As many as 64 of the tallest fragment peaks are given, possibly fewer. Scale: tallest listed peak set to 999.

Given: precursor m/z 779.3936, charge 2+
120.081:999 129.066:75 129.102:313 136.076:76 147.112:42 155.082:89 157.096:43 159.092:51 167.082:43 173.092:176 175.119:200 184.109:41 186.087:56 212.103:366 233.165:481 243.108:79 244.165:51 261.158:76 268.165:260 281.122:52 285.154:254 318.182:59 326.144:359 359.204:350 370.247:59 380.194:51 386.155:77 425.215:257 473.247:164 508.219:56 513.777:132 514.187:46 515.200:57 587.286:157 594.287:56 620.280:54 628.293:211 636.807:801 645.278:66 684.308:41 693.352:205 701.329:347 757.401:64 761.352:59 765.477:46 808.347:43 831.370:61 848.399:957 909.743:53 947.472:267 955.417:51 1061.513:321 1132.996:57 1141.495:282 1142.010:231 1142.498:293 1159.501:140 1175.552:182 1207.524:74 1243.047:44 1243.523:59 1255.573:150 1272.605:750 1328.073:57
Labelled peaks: 120.081 immonium F | 155.082 b(2)-H2O | 173.092 b(2) | 175.119 y(1) | 184.109 internal PN-CO | 212.103 internal PN | 268.165 b(3)-H2O | 326.144 internal PNN | 359.204 y(3) | 425.215 internal PNNV | 473.247 y(4) | 587.286 y(5) | 594.287 b(6)-NH3 | 628.293 y(11)-NH3^2 | 636.807 y(11)^2 | 684.308 y(6)-NH3 | 693.352 y(12)^2 | 701.329 y(6) | 831.370 y(7)-NH3 | 848.399 y(7) | 947.472 y(8) | 1061.513 y(9) | 1175.552 y(10) | 1255.573 y(11)-NH3 | 1272.605 y(11)
Assignment: ATLPNNVFNNNPSR [near certain]
Formula: C66H104N22O22 | Calculated monoisotopic mass: 1556.7696 Da | Error: +2.0 ppm | Share of listed intensity explained: 67% | Bond coverage: 11 of 13 | Protein: small monomeric GTPase (NEMVEDRAFT_v1g227824, A7RER3) | Location: 195-208 | Organism: Nematostella vectensis | Measured neutral mass: 1556.773 Da

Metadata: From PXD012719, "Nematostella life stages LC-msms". Biological source: Nematostella vectensis. Peptides were produced with trypsin as the protease. Acquired on Q Exactive with HCD.